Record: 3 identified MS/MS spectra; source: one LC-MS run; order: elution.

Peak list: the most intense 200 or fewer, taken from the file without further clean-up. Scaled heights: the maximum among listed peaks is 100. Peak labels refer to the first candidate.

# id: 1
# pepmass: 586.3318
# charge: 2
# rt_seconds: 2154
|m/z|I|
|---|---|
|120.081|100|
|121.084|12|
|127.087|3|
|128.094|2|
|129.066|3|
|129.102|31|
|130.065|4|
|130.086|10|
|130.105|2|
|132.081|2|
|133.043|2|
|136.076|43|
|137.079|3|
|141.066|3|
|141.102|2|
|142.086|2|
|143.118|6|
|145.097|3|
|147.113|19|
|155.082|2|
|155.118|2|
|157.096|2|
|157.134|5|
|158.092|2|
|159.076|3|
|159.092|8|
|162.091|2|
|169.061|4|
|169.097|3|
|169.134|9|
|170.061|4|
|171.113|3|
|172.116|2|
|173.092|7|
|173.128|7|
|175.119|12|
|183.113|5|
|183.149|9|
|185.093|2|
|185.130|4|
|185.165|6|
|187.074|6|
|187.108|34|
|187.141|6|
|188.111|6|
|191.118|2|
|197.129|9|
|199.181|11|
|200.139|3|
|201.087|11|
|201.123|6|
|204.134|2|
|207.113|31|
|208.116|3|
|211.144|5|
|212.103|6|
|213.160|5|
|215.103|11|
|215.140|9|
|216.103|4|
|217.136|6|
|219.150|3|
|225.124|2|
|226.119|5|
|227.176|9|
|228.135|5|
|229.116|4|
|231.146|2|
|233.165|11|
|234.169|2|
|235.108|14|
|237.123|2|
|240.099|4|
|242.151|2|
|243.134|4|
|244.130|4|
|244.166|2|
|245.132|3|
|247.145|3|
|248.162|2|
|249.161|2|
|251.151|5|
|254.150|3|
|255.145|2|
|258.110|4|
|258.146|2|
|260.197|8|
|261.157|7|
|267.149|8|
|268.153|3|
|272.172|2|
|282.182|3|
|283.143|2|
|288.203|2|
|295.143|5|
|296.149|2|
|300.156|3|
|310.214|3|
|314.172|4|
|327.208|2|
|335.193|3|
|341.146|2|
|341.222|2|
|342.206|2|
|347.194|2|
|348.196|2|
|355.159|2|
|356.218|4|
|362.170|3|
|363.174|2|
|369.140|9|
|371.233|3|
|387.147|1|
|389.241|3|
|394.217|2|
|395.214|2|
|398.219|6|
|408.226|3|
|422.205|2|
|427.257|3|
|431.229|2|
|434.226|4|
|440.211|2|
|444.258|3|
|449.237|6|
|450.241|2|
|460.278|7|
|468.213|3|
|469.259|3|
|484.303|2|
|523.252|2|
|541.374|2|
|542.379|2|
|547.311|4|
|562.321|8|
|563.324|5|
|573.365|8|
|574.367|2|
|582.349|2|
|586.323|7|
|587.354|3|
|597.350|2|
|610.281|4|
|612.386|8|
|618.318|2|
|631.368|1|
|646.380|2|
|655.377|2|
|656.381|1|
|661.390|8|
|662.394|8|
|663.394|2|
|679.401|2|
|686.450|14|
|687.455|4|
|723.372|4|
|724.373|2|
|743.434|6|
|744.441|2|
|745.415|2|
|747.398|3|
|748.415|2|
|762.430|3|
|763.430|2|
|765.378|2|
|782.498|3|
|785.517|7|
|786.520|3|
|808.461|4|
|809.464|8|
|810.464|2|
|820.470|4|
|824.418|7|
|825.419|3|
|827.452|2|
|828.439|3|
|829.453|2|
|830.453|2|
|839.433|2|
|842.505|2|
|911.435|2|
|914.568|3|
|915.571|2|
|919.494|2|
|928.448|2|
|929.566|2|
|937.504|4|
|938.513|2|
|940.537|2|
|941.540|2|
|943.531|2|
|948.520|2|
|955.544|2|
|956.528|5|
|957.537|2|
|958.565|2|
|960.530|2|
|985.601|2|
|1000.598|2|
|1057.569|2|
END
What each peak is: 129.10 is y1-H2O | 130.09 is y1-NH3 | 130.11 is y1-H2O iso1 | 147.11 is y1 | 159.08 is a2 | 169.06 is b2-H2O | 187.07 is b2 | 240.10 is b3-H2O | 258.11 is b3 | 260.20 is y2 | 369.14 is b4-H2O | 371.23 is y3-H2O | 387.15 is b4 | 389.24 is y3 | 460.28 is y4 | 468.21 is b5-H2O | 484.30 is y9-H2O++ | 573.37 is y5 | 574.37 is y5 iso1 | 686.45 is y6 | 687.46 is y6 iso1 | 785.52 is y7 | 786.52 is y7 iso1 | 914.57 is y8 | 915.57 is y8 iso1 | 985.60 is y9
Hits:
* EGAEVLLAELK, strong, 90%
Elemental formula: C52H90N12O18 | Theoretical neutral mass: 1170.6496 Da | Protein match: Unconventional myosin-Ia (MYO1A, P47807) | Location: 658-668 | Organism: Gallus gallus | Precursor neutral mass: 1170.649 Da

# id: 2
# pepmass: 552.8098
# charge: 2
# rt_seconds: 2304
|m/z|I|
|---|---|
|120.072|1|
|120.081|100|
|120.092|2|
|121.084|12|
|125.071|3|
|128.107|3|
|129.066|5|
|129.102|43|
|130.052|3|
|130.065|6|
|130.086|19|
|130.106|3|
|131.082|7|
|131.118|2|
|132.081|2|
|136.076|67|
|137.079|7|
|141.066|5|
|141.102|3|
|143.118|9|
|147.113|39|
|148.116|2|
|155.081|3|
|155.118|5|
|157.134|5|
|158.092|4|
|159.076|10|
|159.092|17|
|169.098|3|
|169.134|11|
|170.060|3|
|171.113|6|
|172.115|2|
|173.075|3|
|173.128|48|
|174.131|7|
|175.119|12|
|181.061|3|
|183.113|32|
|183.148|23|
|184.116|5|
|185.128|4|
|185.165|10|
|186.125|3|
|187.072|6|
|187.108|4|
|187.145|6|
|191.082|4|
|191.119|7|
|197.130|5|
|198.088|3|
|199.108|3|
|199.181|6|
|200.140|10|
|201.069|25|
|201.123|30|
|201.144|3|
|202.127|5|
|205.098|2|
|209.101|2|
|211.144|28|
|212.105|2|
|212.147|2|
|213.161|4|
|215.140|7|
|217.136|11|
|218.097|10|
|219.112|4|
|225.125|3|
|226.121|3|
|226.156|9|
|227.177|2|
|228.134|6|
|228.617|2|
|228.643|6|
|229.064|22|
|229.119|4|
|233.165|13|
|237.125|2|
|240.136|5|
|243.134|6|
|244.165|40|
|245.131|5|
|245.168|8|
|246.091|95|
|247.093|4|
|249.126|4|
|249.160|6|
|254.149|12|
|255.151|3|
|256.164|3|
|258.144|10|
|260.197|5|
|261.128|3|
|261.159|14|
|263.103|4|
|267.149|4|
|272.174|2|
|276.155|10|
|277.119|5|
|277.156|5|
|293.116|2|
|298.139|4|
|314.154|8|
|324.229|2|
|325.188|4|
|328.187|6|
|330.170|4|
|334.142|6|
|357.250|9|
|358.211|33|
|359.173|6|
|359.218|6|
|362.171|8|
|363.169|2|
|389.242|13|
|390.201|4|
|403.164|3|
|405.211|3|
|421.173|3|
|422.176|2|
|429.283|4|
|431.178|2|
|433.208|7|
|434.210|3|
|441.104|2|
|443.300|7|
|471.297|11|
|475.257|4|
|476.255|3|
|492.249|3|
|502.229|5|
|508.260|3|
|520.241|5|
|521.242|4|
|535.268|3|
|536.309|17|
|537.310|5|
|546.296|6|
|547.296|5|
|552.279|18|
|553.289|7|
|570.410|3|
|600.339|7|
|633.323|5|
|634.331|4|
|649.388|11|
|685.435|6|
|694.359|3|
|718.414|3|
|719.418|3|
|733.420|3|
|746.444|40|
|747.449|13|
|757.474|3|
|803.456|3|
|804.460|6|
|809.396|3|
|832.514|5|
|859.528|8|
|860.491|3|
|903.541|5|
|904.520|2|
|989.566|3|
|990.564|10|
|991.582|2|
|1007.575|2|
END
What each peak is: 120.08 is immonium F | 121.08 is immonium F iso1 | 129.10 is y1-H2O | 130.09 is y1-NH3 | 147.11 is y1 | 148.12 is y1 iso1 | 218.10 is a2 | 229.06 is b2-NH3 | 246.09 is b2 | 247.09 is b2 iso1 | 258.14 is y2-H2O | 276.16 is y2 | 324.23 is int. LPI | 325.19 is int. NLP | 358.21 is int. PIF | 359.17 is b3 | 389.24 is y3 | 390.20 is int. FIE | 471.30 is int. LPIF | 536.31 is y4 | 537.31 is y4 iso1 | 600.34 is int. PIFIE | 649.39 is y5 | 746.44 is y6 | 747.45 is y6 iso1 | 859.53 is y7
Hits:
* MNLPIFIEK, very strong, 99%
Elemental formula: C52H85N11O13S | Theoretical neutral mass: 1103.6049 Da | Precursor neutral mass: 1103.605 Da

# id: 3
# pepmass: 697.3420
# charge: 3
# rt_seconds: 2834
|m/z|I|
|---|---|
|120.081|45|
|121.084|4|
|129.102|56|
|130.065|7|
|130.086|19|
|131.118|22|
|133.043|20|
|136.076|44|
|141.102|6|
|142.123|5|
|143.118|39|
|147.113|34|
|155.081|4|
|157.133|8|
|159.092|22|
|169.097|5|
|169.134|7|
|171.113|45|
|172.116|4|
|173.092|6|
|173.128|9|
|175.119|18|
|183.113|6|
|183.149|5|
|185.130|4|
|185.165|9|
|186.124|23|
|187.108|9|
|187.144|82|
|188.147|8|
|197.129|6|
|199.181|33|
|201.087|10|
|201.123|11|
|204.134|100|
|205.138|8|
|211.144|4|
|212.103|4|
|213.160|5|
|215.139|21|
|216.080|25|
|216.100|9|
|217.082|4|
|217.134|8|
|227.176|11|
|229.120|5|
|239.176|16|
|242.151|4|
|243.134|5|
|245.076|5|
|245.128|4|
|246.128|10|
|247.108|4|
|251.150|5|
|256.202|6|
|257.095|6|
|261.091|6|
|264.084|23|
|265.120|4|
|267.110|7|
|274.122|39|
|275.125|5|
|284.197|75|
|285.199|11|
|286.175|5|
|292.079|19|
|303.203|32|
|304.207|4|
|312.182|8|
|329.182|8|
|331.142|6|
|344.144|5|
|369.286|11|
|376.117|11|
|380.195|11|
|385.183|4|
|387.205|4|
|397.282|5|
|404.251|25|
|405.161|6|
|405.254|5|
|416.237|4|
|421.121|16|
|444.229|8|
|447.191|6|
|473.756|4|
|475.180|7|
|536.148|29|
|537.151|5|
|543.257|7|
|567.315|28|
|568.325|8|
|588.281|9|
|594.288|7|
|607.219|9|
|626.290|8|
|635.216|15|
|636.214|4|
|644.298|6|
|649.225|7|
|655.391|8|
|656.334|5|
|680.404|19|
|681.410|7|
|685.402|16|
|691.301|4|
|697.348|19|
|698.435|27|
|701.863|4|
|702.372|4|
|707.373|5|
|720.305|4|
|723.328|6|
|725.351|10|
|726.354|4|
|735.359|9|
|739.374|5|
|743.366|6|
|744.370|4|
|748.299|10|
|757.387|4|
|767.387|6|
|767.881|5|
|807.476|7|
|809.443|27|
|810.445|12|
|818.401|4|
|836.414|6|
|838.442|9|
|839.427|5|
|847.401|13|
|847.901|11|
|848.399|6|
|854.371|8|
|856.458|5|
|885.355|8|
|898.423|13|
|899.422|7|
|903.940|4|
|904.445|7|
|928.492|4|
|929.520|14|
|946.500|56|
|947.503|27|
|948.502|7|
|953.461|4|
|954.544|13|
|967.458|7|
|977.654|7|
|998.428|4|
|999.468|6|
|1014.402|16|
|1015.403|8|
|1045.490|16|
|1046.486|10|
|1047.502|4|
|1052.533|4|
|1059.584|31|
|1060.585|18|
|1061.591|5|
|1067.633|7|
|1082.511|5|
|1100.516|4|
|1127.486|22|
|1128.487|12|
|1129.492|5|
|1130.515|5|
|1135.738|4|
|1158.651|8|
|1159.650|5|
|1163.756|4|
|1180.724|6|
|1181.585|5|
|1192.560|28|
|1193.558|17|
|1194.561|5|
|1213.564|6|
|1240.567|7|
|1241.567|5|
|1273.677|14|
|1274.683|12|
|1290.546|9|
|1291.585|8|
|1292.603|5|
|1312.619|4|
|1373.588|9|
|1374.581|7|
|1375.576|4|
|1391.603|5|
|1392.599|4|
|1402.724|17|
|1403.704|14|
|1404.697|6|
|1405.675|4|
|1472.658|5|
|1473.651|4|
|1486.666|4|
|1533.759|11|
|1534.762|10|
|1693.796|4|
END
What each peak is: 120.08 is immonium F | 121.08 is immonium F iso1 | 136.08 is immonium Y | 175.12 is y1 | 187.14 is a2 | 188.15 is a2 iso1 | 197.13 is b2-H2O | 215.14 is b2 | 286.18 is b3 | 312.18 is y2 | 697.35 is prec+++ | 735.36 is y5 | 898.42 is y6 | 899.42 is y6 iso1 | 1045.49 is y7 | 1046.49 is y7 iso1 | 1192.56 is y8 | 1193.56 is y8 iso1 | 1194.56 is y8 iso2 | 1405.68 is y10
Hits:
* TIAEVGNNVFFYFFEHR, very strong, 99%
Elemental formula: C100H136N24O26 | Theoretical neutral mass: 2089.0058 Da | Protein match: Carboxylic ester hydrolase (BCHE, A0A8V0X1T8) | Location: 504-520 | Organism: Gallus gallus | Precursor neutral mass: 2089.004 Da
Probably co-isolated: LGIIC(+57.02)MEDVIHEIYTVGK/3 at m/z 697.36, with 147.11 is y1 | 171.11 is b2 | 204.13 is y2 | 284.20 is b3 | 303.20 is y3 | 397.28 is b4 | 404.25 is y4 | 567.32 is y5 | 809.44 is y7 | 946.50 is y8 | 1059.58 is y9 | 1158.65 is y10 | 1273.68 is y11 | 1402.72 is y12 | 1533.76 is y13 | 1693.80 is y14

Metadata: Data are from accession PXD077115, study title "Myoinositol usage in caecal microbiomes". Species of origin: Gallus gallus. The study asks how gut bacteria of laying hens use myo-inositol, using anaerobic enrichment cultures from ileal and caecal digesta of three hens grown in minimal medium without myo-inositol, with unlabelled myo-inositol or with 13C-labelled myo-inositol. Cultures were sampled over a 36 h time course for metaproteomics with protein stable-isotope probing and 13C-NMR metabolomics. Conditions of this sample: material: enrichment culture cell pellet from caecal digesta; treatment: 13C-labelled myo-inositol, 1 mM; dose: 1 mM; time: 8 hour incubation; medium: anaerobic minimal medium, 39 °C. The digest was prepared with trypsin. Measured on Q Exactive HF (HCD).